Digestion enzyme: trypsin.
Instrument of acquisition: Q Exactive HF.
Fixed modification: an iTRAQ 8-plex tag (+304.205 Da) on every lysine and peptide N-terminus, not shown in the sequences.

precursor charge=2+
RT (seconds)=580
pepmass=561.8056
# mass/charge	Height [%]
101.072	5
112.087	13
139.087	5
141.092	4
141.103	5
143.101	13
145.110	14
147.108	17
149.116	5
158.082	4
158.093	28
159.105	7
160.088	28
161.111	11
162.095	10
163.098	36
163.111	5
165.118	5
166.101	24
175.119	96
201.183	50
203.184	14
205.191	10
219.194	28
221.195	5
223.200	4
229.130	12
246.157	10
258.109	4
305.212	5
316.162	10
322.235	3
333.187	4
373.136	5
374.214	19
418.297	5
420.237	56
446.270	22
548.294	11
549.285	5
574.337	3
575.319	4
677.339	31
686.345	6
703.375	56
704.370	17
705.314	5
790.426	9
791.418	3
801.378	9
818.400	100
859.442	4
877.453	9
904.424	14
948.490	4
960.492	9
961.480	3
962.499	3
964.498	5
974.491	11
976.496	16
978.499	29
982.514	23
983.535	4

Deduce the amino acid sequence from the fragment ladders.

The precursor at m/z 561.8056, charge 2+, has a neutral mass of 1121.597 Da.

The y series goes from the C-terminus, and its starting value is water plus a proton (19.018):
y1 175.119: +156.101 = R
y2 246.157: +71.038 = A
y3 333.187: +87.030 = S
y4 446.270: +113.083 = L/I
y5 575.319: +129.049 = E
y6 703.375: +128.056 = Q
How far from the last y ion to MH+? 419.23 = D with the terminal +304.21

Start at 1.007 (a proton) and follow the b series from the N-terminus:
b1 420.237: +419.230 = D with the terminal +304.21
b2 548.294: +128.057 = Q
b3 677.339: +129.045 = E
b4 790.426: +113.087 = L/I
b5 877.453: +87.027 = S
b6 948.490: +71.037 = A
Step from the final b ion to the whole peptide (MH+ - H2O): 156.10 = R

Answer: the peptide is DQELSAR, with calculated mass 1121.598 Da. The mass differences alone cannot distinguish L from I.

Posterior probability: 0.99
Peak identities: 101.072 (Q immonium), 112.087 (R-NH3 immonium), 158.093 (y1-NH3), 175.119 (y1), 229.130 (y2-NH3), 246.157 (y2), 305.212 (cleaved tag), 316.162 (y3-NH3), 333.187 (y3), 420.237 (b1), 446.270 (y4), 548.294 (b2), 575.319 (y5), 677.339 (b3), 686.345 (y6-NH3), 703.375 (y6), 790.426 (b4), 859.442 (b5-H2O), 877.453 (b5), 948.490 (b6)